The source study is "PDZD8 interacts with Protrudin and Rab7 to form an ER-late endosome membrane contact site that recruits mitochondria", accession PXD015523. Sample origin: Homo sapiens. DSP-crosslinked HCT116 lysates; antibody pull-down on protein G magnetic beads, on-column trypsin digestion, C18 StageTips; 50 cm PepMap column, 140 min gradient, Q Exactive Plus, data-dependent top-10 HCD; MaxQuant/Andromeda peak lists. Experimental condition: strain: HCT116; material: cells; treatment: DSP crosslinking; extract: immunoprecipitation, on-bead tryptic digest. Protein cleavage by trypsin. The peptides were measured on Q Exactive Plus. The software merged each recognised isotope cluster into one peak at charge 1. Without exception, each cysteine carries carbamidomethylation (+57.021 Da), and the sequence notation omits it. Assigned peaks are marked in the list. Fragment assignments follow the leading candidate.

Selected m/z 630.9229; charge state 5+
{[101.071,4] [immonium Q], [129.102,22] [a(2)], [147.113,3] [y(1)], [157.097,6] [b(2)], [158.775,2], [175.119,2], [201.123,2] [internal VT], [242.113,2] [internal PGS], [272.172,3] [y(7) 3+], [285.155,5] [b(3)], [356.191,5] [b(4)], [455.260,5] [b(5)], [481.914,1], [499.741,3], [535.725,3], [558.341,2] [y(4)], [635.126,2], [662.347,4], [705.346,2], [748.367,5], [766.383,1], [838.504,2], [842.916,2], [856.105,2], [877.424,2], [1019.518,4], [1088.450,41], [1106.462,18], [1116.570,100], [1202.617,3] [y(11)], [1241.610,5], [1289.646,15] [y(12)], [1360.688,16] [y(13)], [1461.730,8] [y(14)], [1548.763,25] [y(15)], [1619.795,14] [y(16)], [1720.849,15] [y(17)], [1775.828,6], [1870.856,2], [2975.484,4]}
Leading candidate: GVQAVMGYKPGSGVVTASTASSEN(deam)GAGKPWKK (favoured, 75%)